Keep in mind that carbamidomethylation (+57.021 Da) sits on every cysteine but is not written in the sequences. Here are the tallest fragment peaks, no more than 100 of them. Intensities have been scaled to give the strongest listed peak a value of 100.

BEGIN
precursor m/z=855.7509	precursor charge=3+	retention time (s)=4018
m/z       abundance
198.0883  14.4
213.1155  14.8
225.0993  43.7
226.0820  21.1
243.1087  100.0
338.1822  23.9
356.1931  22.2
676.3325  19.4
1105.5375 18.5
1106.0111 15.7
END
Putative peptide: QNIPVFARGEGAASGDTFASADNAAK
Reliability: uncertain, 60%
Other contenders: none
Marked peaks:
m/z 676.3325: y(7)
m/z 1105.5375: y(23)++
m/z 243.1087: b(2)
m/z 356.1931: b(3)
m/z 225.0993: b(2)-H2O
m/z 226.0820: b(2)-NH3
m/z 338.1822: b(3)-H2O

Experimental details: Sample from Microbacterium sp. The proteins were cleaved with trypsin. Which instrument? Q Exactive HF.